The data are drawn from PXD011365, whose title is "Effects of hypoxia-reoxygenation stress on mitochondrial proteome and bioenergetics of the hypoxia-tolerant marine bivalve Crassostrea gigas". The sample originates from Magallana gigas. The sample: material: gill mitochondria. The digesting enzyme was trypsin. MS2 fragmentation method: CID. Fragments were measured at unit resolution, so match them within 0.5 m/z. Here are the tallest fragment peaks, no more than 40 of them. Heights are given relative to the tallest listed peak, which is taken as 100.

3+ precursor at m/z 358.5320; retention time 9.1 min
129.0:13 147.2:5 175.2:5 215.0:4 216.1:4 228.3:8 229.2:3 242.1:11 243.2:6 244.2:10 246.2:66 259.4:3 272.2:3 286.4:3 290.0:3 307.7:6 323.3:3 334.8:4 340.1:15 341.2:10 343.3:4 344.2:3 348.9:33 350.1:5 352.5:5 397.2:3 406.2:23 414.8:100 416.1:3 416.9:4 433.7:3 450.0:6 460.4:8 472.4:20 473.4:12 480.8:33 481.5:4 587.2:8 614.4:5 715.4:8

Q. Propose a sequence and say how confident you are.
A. IKDQEVDVK (99%)

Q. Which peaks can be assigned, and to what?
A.
* 147.2 = y1+
* 246.2 = y2+
* 460.4 = y4+
* 416.9 = y7++
* 480.8 = y8++
* 242.1 = b2+
* 614.4 = b5+
* 307.7 = b5++
* 414.8 = b7++
* 129.0 = y1-H2O+
* 228.3 = y2-H2O+
* 343.3 = y3-H2O+
* 406.2 = b7-H2O++ or b7-NH3++

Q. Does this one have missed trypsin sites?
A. Missed cleavages: 1; C-terminal to K2.

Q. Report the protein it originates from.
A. RRM domain-containing protein (A0A8W8HST6), residues 208 to 216; number of other genes with the same peptide: 4.

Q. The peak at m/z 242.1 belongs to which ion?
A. m/z 242.1, ion b2+, the first 2 residues (IK), charge 1+.

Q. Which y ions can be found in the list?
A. y1, y2, y4, y7 and y8.